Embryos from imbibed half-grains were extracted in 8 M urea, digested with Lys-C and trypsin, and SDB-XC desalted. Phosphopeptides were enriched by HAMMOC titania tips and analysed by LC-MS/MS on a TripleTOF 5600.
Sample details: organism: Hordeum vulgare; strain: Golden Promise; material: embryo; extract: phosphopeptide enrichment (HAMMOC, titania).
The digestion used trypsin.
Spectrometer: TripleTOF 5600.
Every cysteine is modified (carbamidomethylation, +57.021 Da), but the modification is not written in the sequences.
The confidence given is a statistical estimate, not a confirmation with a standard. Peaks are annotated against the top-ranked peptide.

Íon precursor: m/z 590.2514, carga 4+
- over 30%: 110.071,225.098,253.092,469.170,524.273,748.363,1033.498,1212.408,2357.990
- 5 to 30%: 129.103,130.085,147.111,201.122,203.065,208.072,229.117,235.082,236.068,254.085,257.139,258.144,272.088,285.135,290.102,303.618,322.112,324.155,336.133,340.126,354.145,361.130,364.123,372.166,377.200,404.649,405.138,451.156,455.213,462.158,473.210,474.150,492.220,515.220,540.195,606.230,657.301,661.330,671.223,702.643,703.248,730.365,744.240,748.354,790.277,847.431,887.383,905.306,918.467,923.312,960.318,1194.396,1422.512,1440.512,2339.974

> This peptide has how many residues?
Peptide length = 21 residues.

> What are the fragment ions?
147.111 = y1 +K, 377.200 = y3 +TE, 524.273 = y4 +F, 661.330 = y5 +H, 748.363 = y6 +S, 847.431 = y7 +V, 918.467 = y8 +A, 1033.498 = y9 +D, 702.643 = y19(3+), 253.092 = b2 +DH, 340.126 = b3 +S, 469.170 = b4 +E, 606.230 = b5 +H, 303.618 = b5(2+), 361.130 = b6(2+) +D, 404.649 = b7(2+) +S, 923.312 = b8 +D, 462.158 = b8(2+), 1212.408 = b11 +SSD, 1440.512 = b13 +ID, 129.103 = y1-H2O, 130.085 = y1-NH3, 258.144 = y2-H2O, 730.365 = y6-H2O, 235.082 = b2-H2O, 322.112 = b3-H2O, 451.156 = b4-H2O, 703.248 = b6-H2O, 790.277 = b7-H2O, 905.306 = b8-H2O, 540.195 = b10-H2O(2+), 1194.396 = b11-H2O, 1422.512 = b13-H2O, 225.098 = a2, 2357.990 = p, 201.122 = internal-DI-CO, 203.065 = internal-DS, 229.117 = internal-DI, 257.139 = internal-HF-CO, 285.135 = internal-HF, 372.166 = internal-SHF, 110.071 = Imm-H

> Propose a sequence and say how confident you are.
1. DHSEHDSDSSDIDAVSHFTEK 99%

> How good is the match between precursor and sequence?
Compared with the calculated m/z (590.2493), the error amounts to +3.6 ppm.

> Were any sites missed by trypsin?
No site was missed.

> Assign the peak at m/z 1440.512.
The peak at m/z 1440.512 comes from b13, that is, the first 13 residues (DHSEHDSDSSDID), charge 1+.

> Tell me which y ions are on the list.
y1, y3, y4, y5, y6, y7, y8, y9 and y19.